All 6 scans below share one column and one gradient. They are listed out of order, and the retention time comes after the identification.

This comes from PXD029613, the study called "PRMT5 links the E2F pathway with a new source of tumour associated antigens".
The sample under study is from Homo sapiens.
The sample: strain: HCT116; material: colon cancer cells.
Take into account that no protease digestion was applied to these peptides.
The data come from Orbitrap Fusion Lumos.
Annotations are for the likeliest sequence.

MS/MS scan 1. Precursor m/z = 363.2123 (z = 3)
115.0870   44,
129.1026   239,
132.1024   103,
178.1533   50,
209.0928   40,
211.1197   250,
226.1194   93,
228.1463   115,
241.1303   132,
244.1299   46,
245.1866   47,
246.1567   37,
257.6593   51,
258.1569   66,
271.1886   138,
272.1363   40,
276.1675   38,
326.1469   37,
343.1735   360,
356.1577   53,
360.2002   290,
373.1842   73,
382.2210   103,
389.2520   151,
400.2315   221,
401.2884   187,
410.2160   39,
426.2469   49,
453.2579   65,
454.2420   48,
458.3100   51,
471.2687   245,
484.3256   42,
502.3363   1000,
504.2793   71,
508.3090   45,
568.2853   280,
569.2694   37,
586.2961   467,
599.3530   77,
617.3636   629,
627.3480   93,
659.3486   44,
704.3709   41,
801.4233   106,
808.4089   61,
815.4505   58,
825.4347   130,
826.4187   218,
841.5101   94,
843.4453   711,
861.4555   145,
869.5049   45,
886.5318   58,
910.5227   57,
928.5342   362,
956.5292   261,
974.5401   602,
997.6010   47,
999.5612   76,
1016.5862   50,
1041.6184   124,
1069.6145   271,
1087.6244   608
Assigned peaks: y1 +L 132.1024 | y2 +I 245.1866 | y3 +R 401.2884 | y4 +T 502.3363 | y5 +D 617.3636 | y8 +RDK 1016.5862 | b2 +AR 228.1463 | b3 +D 343.1735 | b4 +K 471.2687 | b5 +D 586.2961 | b7 +TR 843.4453 | b8 +I 956.5292 | y4-H2O 484.3256 | y5-H2O 599.3530 | y8-NH3 999.5612 | b2-NH3 211.1197 | b3-NH3 326.1469 | b4-H2O 453.2579 | b4-NH3 454.2420 | b5-H2O 568.2853 | b5-NH3 569.2694 | b7-H2O 825.4347 | b7-NH3 826.4187 | a7 815.4505 | a8 928.5342 | prec 1087.6244 | internal DK 244.1299 | internal TR 258.1569 | internal RD 272.1363 | internal DTR 373.1842 | internal RDK 400.2315
Hits: {"ARDKDTRIL": "99%"}
RT: 27.8 min

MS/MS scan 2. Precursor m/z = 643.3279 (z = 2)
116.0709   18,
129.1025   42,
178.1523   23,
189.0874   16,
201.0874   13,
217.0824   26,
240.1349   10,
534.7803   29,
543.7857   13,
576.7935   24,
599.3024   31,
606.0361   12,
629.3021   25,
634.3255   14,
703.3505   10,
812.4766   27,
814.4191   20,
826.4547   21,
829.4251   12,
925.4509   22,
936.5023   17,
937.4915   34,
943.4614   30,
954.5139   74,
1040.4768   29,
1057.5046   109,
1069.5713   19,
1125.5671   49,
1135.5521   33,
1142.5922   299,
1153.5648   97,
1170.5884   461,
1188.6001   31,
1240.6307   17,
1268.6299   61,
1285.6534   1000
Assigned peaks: y1 +P 116.0709 | y9 1069.5713 | b2 +SE 217.0824 | b5 +QQR 629.3021 | b7 +GK 814.4191 | b8 +E 943.4614 | b9 +N 1057.5046 | b10 +L 1170.5884 | b8-H2O 925.4509 | b9-NH3 1040.4768 | b10-NH3 1153.5648 | b10-H2O(2+) 576.7935 | a2 189.0874 | a10 1142.5922 | prec-H2O(2+) 634.3255 | prec 1285.6534
Hits: {"SEQQRGKENLP": "99%"}
RT: 27.4 min

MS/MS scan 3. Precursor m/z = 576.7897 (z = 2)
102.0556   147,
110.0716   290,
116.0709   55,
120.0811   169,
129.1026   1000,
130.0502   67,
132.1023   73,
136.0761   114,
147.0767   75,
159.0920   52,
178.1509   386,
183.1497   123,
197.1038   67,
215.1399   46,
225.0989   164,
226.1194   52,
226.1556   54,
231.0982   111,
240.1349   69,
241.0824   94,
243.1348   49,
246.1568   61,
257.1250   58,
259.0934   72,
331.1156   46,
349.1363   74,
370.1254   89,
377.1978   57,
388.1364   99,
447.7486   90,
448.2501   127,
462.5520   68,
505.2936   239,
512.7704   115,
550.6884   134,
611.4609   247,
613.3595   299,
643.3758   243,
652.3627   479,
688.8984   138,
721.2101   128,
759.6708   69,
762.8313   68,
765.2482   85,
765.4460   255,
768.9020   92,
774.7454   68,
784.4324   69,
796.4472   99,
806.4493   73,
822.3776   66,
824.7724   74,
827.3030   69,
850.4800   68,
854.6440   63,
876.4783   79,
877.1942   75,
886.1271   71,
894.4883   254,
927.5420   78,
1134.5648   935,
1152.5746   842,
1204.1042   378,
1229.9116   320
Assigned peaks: y2 +RA 246.1568 | y3 +M 377.1978 | y4 +K 505.2936 | y5 +F 652.3627 | y6 +L 765.4460 | y7 +E 894.4883 | y7(2+) 447.7486 | b2 +EE 259.0934 | b3 +E 388.1364 | y7-H2O 876.4783 | b2-H2O 241.0824 | b3-H2O 370.1254 | a1 102.0556 | a2 231.0982 | prec 1152.5746 | F immonium 120.0811
Hits: {"EEELFKMRA": "99%"}
RT: 48.1 min

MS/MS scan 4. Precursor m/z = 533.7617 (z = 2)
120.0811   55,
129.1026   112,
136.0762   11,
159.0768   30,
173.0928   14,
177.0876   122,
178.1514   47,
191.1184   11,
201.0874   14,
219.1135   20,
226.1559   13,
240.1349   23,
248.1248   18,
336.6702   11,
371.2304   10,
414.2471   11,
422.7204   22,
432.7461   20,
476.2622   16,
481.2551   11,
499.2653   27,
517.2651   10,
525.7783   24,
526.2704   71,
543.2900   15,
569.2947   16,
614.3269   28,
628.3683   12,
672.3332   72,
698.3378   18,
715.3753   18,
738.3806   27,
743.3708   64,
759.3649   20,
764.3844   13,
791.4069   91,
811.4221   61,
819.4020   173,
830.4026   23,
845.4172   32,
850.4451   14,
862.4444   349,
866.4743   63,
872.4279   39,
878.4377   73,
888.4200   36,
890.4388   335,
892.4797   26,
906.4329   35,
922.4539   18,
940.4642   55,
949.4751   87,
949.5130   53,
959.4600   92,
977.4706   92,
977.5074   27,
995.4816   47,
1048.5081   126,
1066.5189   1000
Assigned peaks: y2 +SA 177.0876 | y3 +A 248.1248 | b3 +REK 414.2471 | b4 +E 543.2900 | b5 +E 672.3332 | b5(2+) 336.6702 | b6 +F 819.4020 | b7 +A 890.4388 | b8 +S 977.4706 | y2-H2O 159.0768 | b7-H2O 872.4279 | b8-H2O 959.4600 | a6 791.4069 | a7 862.4444 | a8 949.4751 | prec 1066.5189 | F immonium 120.0811
Hits: {"REKEEFASA": "99%"}
RT: 27.5 min

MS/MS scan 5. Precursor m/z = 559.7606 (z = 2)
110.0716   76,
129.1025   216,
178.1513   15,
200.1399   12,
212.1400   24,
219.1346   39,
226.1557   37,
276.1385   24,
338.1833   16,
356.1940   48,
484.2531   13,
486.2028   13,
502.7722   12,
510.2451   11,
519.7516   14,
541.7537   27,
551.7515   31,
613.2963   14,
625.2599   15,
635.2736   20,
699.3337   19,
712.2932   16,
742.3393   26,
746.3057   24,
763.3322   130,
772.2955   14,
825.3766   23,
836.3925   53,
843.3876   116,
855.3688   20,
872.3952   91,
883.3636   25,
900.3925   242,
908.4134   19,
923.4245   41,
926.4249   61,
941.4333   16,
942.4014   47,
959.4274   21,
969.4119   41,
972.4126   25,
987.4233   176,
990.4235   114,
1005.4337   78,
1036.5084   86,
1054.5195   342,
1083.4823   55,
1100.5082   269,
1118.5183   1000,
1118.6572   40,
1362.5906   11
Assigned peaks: y2 +SL 219.1346 | y3 +H 356.1940 | y4 +Q 484.2531 | y5 +E 613.2963 | y6 +E 742.3393 | y7 +T 843.3876 | y8 +M[+15.9949] 990.4235 | b2 +KM[+15.9949] 276.1385 | b5 +TEE 635.2736 | b6 +Q 763.3322 | b7 +H 900.3925 | b8 +S 987.4233 | y3-H2O 338.1833 | y7-H2O 825.3766 | y8-CH4SO 926.4249 | y8-H2O 972.4126 | b2-CH4SO 212.1400 | b6-CH4SO 699.3337 | b6-NH3 746.3057 | b7-CH4SO 836.3925 | b7-NH3 883.3636 | b8-CH4SO 923.4245 | b8-H2O 969.4119 | a7 872.3952 | a8 959.4274 | prec 1118.5183 | H immonium 110.0716
Hits: {"KM[+15.9949]TEEQHSL": "99%"}
RT: 24.7 min

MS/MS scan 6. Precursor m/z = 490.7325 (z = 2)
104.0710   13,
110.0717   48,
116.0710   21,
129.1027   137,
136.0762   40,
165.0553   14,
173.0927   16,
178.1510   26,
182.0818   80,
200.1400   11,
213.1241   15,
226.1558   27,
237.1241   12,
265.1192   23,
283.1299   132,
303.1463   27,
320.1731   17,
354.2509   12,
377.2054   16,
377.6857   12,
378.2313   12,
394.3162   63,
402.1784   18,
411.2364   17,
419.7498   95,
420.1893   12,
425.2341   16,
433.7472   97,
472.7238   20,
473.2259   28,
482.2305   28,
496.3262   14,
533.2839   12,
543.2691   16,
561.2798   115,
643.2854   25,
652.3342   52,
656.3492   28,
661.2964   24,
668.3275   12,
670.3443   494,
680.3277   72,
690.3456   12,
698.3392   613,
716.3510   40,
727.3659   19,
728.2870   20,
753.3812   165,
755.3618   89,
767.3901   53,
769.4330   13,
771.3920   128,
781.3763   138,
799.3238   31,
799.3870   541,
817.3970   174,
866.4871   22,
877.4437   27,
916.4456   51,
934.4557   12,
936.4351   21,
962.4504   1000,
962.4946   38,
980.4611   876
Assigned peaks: y1 +Y 182.0818 | y2 +T 283.1299 | y3 +H 420.1893 | y6 +GPS 661.2964 | y7 +R 817.3970 | b2 +YR 320.1731 | b5 +GPS 561.2798 | b6 +H 698.3392 | b7 +T 799.3870 | y2-H2O 265.1192 | y3-H2O 402.1784 | y6-H2O 643.2854 | b2-NH3 303.1463 | b5-H2O 543.2691 | b6-H2O 680.3277 | b7-H2O 781.3763 | a5 533.2839 | a6 670.3443 | a7 771.3920 | prec 980.4611 | H immonium 110.0717 | Y immonium 136.0762
Hits: {"YRGPSHTY": "98%"}
RT: 27.0 min